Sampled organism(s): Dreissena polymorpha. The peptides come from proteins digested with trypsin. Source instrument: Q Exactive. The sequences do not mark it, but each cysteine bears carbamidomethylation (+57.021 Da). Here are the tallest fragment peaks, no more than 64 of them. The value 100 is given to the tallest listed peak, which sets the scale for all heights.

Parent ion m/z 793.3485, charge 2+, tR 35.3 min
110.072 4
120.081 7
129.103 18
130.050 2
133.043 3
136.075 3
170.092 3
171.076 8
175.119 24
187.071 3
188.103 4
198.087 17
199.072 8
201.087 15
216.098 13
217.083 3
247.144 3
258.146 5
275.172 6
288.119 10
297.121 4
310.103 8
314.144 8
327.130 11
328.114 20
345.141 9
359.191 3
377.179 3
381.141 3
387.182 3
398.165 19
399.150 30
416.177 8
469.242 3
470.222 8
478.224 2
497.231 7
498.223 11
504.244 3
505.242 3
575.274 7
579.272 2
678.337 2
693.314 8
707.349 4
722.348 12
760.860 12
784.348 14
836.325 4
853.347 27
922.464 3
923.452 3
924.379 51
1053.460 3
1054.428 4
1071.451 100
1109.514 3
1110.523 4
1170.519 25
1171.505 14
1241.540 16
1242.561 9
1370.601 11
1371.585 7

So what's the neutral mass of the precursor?
Using (m/z − 1.00728) × 2, the mass is 1584.682 Da.

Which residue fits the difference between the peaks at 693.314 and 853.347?
The interval measures 160.033 and matches cysteine (C) with carbamidomethylation, residue mass 160.031.

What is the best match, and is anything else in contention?
1. QSEAVFACNTTSDR: near certain

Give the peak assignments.
y9 at 1071.451; y8 at 924.379; b4-17 at 399.150; y7 at 853.347; y10 at 1170.519; y1 at 175.119; b3-17 at 328.114; b4-18 at 398.165; b2-18 at 198.087; int(EA) at 201.087; parent-18^2 at 784.348; b2 at 216.098; b5-17 at 498.223; y12 at 1370.601; b3-18 at 327.130; int(SEA) at 288.119; b3 at 345.141; y6 at 693.314; b4 at 416.177; b2-17 at 199.072; b5-18 at 497.231; imm(F) at 120.081; y9-17 at 1054.428; y7-17 at 836.325; a2 at 188.103; int(SE) at 217.083; imm(C(cam)) at 133.043; y3 at 377.179; int(VF) at 247.144; y4 at 478.224; y5 at 579.272
Likely co-fragmented peptide: EGAGCGETVFANDQK/2 at m/z 791.84, with b2 at 187.071; y2 at 275.172; y4 at 504.244; y5 at 575.274; y6 at 722.348; y8 at 922.464